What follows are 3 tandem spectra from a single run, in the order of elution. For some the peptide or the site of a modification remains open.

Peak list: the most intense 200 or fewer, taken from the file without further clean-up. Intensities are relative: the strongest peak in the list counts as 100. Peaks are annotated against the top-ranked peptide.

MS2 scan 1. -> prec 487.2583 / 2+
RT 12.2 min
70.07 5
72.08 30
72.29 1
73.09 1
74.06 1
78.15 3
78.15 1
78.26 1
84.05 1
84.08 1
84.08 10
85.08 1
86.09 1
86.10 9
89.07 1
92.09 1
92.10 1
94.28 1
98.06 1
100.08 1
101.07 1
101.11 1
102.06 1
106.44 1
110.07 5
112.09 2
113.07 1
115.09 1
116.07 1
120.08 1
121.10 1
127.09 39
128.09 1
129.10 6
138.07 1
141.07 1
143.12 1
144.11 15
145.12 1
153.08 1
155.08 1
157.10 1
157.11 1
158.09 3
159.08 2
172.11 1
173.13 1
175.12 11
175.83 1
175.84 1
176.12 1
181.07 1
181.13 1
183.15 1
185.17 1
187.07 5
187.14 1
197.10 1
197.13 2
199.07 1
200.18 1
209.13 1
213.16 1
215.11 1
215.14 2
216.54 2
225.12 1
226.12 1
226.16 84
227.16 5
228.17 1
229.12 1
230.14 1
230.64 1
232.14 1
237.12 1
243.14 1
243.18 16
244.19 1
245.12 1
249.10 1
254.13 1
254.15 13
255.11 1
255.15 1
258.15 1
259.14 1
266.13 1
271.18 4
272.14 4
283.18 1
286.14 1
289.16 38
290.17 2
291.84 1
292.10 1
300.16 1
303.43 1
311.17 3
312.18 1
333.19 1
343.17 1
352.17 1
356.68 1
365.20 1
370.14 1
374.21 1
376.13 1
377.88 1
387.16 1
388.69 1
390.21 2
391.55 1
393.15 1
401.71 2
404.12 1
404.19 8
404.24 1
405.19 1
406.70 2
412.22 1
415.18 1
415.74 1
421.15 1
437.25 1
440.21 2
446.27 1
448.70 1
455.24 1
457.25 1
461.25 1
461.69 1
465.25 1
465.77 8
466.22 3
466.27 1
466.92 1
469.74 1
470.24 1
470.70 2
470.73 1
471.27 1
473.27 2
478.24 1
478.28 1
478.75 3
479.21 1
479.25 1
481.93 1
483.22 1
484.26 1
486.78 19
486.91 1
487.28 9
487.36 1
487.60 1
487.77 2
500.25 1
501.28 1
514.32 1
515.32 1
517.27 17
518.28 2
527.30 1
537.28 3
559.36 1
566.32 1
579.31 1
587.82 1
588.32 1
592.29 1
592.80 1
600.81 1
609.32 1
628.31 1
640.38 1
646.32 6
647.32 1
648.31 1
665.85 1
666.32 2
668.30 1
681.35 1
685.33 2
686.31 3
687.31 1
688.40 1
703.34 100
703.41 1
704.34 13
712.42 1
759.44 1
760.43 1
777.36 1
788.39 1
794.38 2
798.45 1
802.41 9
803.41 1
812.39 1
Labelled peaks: {"72.08": "immonium V", "73.09": "immonium V isotope", "84.05": "immonium E-H2O", "86.10": "immonium L/I", "102.06": "immonium E", "112.09": "immonium R-NH3", "129.10": "internal VG-CO", "144.11": "a1", "145.12": "a1 isotope", "157.10": "internal VG", "157.11": "y1-H2O", "158.09": "y1-NH3", "159.08": "internal GE-CO", "175.12": "y1", "176.12": "y1 isotope", "187.07": "internal GE", "215.14": "internal EI-CO", "225.12": "internal EI-H2O", "229.12": "internal ID", "243.14": "internal EI", "243.18": "a2", "244.19": "a2 isotope", "254.15": "b2-NH3", "255.15": "b2-NH3 isotope", "259.14": "y4²⁺", "271.18": "b2", "272.14": "y2-NH3", "286.14": "internal VGE", "289.16": "y2", "290.17": "y2 isotope", "300.16": "internal GEI", "311.17": "b3-NH3", "312.18": "b3-NH3 isotope", "343.17": "y6-H2O²⁺", "352.17": "y6²⁺", "387.16": "y3-NH3", "401.71": "y7²⁺", "404.19": "y3", "405.19": "y3 isotope", "415.18": "internal GEID", "440.21": "b4-NH3", "500.25": "y4-NH3", "517.27": "y4", "518.28": "y4 isotope", "628.31": "y5-H2O", "646.32": "y5", "647.32": "y5 isotope", "685.33": "y6-H2O", "686.31": "y6-NH3", "687.31": "y6-NH3 isotope", "703.34": "y6", "704.34": "y6 isotope", "802.41": "y7", "803.41": "y7 isotope"}
Proposed sequence: K(carb)VGEIDNR
Probability: 75%
Lower-ranked matches: (carb)-KVGEIDNR, 15%
The site of the modification is ambiguous.
Protein match: Isocitrate dehydrogenase [NADP] (idh, A0A0S4KL79)
Location: 652-659
Species: Candidatus Nitrospira
Measured neutral mass: 972.502 Da

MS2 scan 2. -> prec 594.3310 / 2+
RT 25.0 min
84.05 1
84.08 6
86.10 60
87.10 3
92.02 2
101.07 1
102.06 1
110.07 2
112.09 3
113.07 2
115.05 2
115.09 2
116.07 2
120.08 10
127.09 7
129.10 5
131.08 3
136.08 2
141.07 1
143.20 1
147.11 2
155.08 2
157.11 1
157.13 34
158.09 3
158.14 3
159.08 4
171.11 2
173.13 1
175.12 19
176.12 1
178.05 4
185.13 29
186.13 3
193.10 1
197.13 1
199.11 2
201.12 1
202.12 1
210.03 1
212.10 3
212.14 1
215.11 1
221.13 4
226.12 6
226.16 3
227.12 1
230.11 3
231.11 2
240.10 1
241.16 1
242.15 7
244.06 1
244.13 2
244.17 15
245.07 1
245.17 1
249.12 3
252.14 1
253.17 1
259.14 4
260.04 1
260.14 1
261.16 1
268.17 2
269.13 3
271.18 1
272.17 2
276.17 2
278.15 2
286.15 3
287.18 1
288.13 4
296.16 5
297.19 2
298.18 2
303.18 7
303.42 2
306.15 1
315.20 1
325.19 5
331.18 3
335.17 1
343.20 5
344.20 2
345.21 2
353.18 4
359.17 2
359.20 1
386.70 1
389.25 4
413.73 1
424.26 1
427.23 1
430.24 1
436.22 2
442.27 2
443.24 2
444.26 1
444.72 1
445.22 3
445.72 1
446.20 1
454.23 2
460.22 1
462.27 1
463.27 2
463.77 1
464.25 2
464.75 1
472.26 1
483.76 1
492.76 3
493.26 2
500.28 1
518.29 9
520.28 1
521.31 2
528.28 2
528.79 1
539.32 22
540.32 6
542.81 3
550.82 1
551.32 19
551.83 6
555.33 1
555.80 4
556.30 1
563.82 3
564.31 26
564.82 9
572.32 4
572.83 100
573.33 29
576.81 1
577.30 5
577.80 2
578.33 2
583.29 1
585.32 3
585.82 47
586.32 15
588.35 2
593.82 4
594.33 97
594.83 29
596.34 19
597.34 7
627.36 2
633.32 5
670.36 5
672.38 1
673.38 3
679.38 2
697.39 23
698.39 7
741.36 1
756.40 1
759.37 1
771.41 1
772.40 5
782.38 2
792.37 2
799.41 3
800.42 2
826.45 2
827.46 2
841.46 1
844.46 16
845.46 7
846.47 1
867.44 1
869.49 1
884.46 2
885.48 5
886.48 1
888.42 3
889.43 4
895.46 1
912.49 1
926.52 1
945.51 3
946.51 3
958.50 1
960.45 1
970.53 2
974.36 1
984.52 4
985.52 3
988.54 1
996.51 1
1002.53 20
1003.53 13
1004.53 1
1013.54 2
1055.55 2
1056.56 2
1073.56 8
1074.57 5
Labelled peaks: {"84.08": "immonium K-NH3", "86.10": "immonium L/I", "87.10": "immonium L/I isotope", "120.08": "immonium F", "127.09": "internal GP-CO", "129.10": "y1-H2O", "131.08": "internal GT-CO", "141.07": "internal GT-H2O", "147.11": "y1", "155.08": "internal GP", "157.13": "a2", "158.14": "a2 isotope", "159.08": "internal GT", "171.11": "internal PT-CO", "185.13": "b2", "186.13": "b2 isotope", "199.11": "internal PT", "212.10": "internal AGT-H2O", "221.13": "internal TF-CO", "226.16": "y2-H2O", "230.11": "internal AGT", "231.11": "internal TF-H2O", "242.15": "b3", "244.17": "y2", "245.17": "y2 isotope", "249.12": "internal TF", "252.14": "internal GPP", "278.15": "internal PPT-H2O", "288.13": "internal GTF-H2O", "296.16": "internal PPT", "306.15": "internal GTF", "315.20": "a4", "325.19": "b4-H2O", "343.20": "b4", "344.20": "b4 isotope", "345.21": "y3", "353.18": "internal TGPP", "413.73": "y8-H2O²⁺", "424.26": "y4-H2O", "442.27": "y4", "464.25": "y9-H2O²⁺", "464.75": "y9-H2O²⁺ isotope", "472.26": "b5-H2O", "492.76": "y10-H2O²⁺", "493.26": "y10-H2O²⁺ isotope", "521.31": "y5-H2O", "528.28": "y11-H2O²⁺", "539.32": "y5", "540.32": "y5 isotope", "578.33": "y6-H2O", "596.34": "y6", "597.34": "y6 isotope", "679.38": "y7-H2O", "697.39": "y7", "698.39": "y7 isotope", "826.45": "y8-H2O", "827.46": "y8-H2O isotope", "844.46": "y8", "845.46": "y8 isotope", "846.47": "y8 2nd isotope", "945.51": "y9", "946.51": "y9 isotope", "984.52": "y10-H2O", "985.52": "y10-H2O isotope", "1002.53": "y10", "1003.53": "y10 isotope", "1004.53": "y10 2nd isotope", "1055.55": "y11-H2O", "1073.56": "y11", "1074.57": "y11 isotope"}
Proposed sequence: LAGTFTGPPTPK selected as M+1
Probability: 99%
Modifications: none
Chemical formula: C55H87N13O16
Backbone bonds with an ion: 11 of 11
Protein match: Cytochrome c-554 (cycA, A0A0S4KP21)
Location: 207-218
Species: Candidatus Nitrospira
Measured neutral mass: 1186.647 Da (M+1 peak)
Stretches of unproven order: none

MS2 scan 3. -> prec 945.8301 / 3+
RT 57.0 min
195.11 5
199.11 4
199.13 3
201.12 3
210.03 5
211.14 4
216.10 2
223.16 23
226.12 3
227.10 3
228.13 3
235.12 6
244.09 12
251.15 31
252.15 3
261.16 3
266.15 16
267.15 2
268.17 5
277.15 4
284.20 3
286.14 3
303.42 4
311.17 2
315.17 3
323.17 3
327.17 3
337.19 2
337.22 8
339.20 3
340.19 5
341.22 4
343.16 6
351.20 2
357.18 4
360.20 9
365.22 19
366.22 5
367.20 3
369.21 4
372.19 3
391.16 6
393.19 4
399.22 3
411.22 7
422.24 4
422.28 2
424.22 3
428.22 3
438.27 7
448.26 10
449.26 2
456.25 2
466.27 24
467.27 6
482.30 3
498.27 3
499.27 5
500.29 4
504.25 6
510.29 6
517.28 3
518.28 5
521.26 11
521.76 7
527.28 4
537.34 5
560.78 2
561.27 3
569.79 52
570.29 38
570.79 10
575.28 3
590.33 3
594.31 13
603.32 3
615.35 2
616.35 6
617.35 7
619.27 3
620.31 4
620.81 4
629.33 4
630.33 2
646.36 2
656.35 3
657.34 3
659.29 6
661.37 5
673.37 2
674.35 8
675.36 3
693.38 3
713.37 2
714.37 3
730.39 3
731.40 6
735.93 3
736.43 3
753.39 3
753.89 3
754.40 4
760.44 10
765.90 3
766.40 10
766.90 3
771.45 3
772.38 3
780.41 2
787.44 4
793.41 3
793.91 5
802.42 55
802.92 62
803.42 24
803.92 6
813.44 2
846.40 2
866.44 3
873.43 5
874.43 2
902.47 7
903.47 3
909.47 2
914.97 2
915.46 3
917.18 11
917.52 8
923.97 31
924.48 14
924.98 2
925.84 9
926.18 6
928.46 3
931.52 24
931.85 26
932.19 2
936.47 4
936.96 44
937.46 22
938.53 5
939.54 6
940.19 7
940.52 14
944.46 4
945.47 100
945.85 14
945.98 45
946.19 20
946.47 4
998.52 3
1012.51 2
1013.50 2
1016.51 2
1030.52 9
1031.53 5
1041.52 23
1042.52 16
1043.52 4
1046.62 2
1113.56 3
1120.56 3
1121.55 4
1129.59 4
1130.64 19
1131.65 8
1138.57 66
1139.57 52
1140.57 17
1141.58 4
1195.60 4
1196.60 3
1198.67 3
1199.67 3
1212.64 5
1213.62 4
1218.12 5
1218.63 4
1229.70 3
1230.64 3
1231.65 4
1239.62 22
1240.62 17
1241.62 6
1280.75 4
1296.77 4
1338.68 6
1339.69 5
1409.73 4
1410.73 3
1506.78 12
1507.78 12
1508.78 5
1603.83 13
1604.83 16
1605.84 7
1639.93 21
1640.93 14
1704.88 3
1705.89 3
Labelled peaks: {"266.15": "internal PPA", "267.15": "internal PPA isotope", "268.17": "internal PAV", "284.20": "b3", "286.14": "internal AVD", "343.16": "internal VDQ", "357.18": "internal LDQ", "365.22": "internal PPAV", "366.22": "internal PPAV isotope", "367.20": "internal TPPA", "369.21": "internal PAVT", "391.16": "internal DQF", "393.19": "y3", "399.22": "b4", "428.22": "y7-H2O²⁺", "456.25": "internal LDQV", "466.27": "internal PPAVT", "467.27": "internal PPAVT isotope", "504.25": "internal DQFL", "521.26": "y9²⁺", "521.76": "y9²⁺ isotope", "527.28": "b5", "560.78": "y10-H2O²⁺", "569.79": "y10²⁺", "570.29": "y10²⁺ isotope", "570.79": "y10²⁺ 2nd isotope", "620.31": "y11²⁺", "620.81": "y11²⁺ isotope", "646.36": "a6", "656.35": "b6-H2O", "659.29": "y5", "674.35": "b6", "675.36": "b6 isotope", "772.38": "y6", "787.44": "b7", "793.41": "y15-H2O²⁺", "793.91": "y15-H2O²⁺ isotope", "802.42": "y15²⁺", "802.92": "y15²⁺ isotope", "803.42": "y15²⁺ 2nd isotope", "803.92": "y15²⁺ 3rd isotope", "873.43": "y7", "874.43": "y7 isotope", "902.47": "b8", "903.47": "b8 isotope", "1012.51": "b9-H2O", "1013.50": "b9-NH3", "1030.52": "b9", "1031.53": "b9 isotope", "1041.52": "y9", "1042.52": "y9 isotope", "1043.52": "y9 2nd isotope", "1120.56": "y10-H2O", "1121.55": "y10-NH3", "1129.59": "b10", "1138.57": "y10", "1139.57": "y10 isotope", "1140.57": "y10 2nd isotope", "1141.58": "y10 3rd isotope", "1212.64": "b11-H2O", "1213.62": "b11-NH3", "1218.12": "y22²⁺", "1218.63": "y22²⁺ isotope", "1230.64": "b11", "1231.65": "b11 isotope", "1239.62": "y11", "1240.62": "y11 isotope", "1241.62": "y11 2nd isotope", "1338.68": "y12", "1339.69": "y12 isotope", "1409.73": "y13", "1410.73": "y13 isotope", "1506.78": "y14", "1507.78": "y14 isotope", "1508.78": "y14 2nd isotope", "1603.83": "y15", "1604.83": "y15 isotope", "1605.84": "y15 2nd isotope", "1704.88": "y16", "1705.89": "y16 isotope"}
Proposed sequence: LAVDQFLDQVTPPAVTPPATLHESMR selected as M+2
Probability: 99%
Modifications: none
Chemical formula: C126H201N33O39S
Backbone bonds with an ion: 19 of 25
Protein match: Farnesyl diphosphate synthase (Modular protein) (NITINOP_0337, A0A0S4KPT7)
Location: 99-124
Species: Candidatus Nitrospira
Measured neutral mass: 2834.468 Da (M+2 peak)
Stretches of unproven order: L1-V3, P18-A19, H22-E23, S24-R26

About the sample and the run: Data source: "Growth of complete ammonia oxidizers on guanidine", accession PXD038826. The sample comes from Candidatus Nitrospira inopinata. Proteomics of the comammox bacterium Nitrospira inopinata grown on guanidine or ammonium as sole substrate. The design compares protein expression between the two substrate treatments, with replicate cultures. Cells lysed in urea/thiourea, reduced with DTT, alkylated with iodoacetamide, trypsin digested, desalted on C18 ZipTips; nanoLC-MS on Q Exactive HF, Orbitrap MS 350-1550 m/z at 120,000 resolution. The digest was prepared with trypsin. Instrument = Q Exactive HF; fragmentation = HCD.